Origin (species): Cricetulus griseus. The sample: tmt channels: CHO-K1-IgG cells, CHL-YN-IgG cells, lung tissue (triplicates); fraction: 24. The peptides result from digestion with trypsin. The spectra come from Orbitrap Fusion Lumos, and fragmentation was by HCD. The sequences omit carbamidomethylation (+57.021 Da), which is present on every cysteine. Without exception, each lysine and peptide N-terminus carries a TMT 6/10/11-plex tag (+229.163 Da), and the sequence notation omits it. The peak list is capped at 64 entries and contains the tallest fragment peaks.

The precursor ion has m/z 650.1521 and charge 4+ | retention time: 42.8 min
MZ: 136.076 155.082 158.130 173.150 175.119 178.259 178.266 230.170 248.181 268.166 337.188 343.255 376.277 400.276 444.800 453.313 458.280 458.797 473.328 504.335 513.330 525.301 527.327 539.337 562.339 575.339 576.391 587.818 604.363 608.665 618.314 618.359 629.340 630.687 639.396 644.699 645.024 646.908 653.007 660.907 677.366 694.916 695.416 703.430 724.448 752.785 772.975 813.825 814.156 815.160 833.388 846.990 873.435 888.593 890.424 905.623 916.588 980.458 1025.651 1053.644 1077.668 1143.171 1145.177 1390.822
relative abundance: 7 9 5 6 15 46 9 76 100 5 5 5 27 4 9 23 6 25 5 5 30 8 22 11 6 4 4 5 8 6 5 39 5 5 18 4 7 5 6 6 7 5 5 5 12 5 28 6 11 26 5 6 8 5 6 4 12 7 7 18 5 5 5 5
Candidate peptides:
1) IKSEHPGLSIGDTAKK	high
Modified residues: only the fixed ones; Calculated mass: 2596.5724 Da; Intensity explained: 43%; Backbone bonds with an ion: 9 of 15; Observed mass: 2596.579 Da; Residues whose order the peaks leave open: K2-E4, S9-I10, G11-D12, T13-K15
Annotated peaks:
ion	m/z
whole tag	230.170
PGL internal	268.166
b1	343.255
y1	376.277
y4-NH3^2+	444.800
y4^2+	453.313
b4^2+	458.797
PGLSIG internal	525.301
b5^2+	527.327
y6^2+	539.337
b7^2+	604.363
y8^2+	639.396
b8^2+	660.907
b9-H2O^2+	695.416
y10^2+	724.448
y11^2+	772.975
b12^2+	846.990
y4-NH3	888.593
y4	905.623
b4	916.588
a5	1025.651
b5	1053.644
y6	1077.668
b9-NH3	1390.822